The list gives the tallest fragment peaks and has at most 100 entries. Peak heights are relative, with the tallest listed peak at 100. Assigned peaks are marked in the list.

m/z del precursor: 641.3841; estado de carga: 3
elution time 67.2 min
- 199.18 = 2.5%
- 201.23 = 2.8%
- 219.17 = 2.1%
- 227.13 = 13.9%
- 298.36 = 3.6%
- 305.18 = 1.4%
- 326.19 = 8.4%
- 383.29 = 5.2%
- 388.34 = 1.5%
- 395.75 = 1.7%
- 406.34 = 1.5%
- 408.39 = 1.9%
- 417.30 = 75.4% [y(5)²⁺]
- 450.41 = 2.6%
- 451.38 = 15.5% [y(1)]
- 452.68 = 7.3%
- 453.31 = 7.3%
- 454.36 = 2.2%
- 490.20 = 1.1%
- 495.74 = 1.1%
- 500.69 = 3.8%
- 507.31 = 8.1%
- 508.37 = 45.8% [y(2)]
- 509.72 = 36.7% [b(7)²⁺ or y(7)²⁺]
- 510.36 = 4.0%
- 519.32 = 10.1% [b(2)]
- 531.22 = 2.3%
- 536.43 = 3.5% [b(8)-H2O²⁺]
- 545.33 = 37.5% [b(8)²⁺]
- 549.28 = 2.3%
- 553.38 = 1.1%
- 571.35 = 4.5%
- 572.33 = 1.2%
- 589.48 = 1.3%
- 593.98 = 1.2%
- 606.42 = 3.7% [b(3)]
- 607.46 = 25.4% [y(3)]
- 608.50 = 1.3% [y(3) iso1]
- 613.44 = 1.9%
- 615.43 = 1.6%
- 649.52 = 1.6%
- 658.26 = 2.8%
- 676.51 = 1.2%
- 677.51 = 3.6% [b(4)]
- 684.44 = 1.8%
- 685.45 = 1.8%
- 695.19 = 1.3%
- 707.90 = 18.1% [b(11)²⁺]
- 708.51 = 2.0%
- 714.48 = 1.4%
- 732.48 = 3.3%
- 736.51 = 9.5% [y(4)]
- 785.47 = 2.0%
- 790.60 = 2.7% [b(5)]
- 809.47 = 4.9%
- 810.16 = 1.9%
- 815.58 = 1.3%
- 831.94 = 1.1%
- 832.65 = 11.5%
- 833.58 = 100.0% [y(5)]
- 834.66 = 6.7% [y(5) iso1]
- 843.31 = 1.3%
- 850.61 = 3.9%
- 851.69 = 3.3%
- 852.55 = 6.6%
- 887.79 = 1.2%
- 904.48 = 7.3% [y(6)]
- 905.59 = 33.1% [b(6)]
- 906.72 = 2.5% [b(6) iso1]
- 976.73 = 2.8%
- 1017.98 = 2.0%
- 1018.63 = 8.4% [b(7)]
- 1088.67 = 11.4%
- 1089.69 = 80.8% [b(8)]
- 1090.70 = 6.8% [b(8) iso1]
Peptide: (itraq8)-TISALDLAPEVGK(itraq8)
Estimated confidence: 0.99
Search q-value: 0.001 | Observed mass: 1921.130 Da | Order not shown by the fragments: T1-I2

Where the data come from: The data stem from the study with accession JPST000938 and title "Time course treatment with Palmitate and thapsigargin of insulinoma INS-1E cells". The sample was obtained from Rattus rattus. The sample: material: INS-1E insulinoma cells; strain: INS-1E. The proteins had been digested by trypsin. Fragment spectra were generated by CID and measured on LTQ Orbitrap Velos. MS2 resolution: low (0.5 m/z tolerance).